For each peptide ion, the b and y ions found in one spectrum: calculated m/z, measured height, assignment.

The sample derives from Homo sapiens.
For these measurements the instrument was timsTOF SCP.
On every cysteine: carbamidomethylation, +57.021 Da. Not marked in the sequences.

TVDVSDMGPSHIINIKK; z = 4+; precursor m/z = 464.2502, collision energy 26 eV
[275.208, 68] y2
[316.150, 88] b3
[388.292, 71] y3
[415.219, 59] b4
[433.285, 99] y7++
[502.335, 65] y4
[525.327, 50] y9++
[553.838, 100] y10++
[615.419, 65] y5
[617.278, 59] b6
[619.358, 65] y11++
[720.387, 88] y13++
[728.503, 37] y6
[1106.668, 60] y10

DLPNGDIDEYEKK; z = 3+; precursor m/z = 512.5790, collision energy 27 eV
[229.118, 40] b2
[404.250, 75] y3
[497.235, 54] b5
[548.761, 87] y9++
[567.314, 68] y4
[605.783, 79] y10++
[612.262, 86] b6
[654.309, 100] y11++
[696.356, 66] y5
[811.383, 96] y6
[924.467, 50] y7
[1210.559, 18] y10

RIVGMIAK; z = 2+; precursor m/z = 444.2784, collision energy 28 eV
[331.234, 82] y3
[369.261, 78] b3
[426.282, 40] b4
[557.323, 100] b5
[670.407, 64] b6
[741.444, 80] b7

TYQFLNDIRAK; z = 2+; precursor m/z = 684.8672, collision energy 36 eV
[265.118, 100] b2
[374.251, 49] y3
[393.177, 68] b3
[487.335, 87] y4
[540.245, 18] b4
[602.362, 73] y5
[716.405, 35] y6
[829.489, 68] y7
[882.399, 62] b7
[976.557, 67] y8
[995.483, 45] b8
[1104.616, 64] y9
[1151.584, 67] b9
[1222.621, 23] b10

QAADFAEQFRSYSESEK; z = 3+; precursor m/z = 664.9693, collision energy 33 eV
[271.140, 55] b3
[579.262, 41] y5
[630.796, 71] y10++
[695.318, 92] y11++
[730.836, 100] y12++
[742.325, 66] y6
[804.370, 84] y13++
[861.884, 83] y14++
[897.402, 58] y15++
[932.921, 80] y16++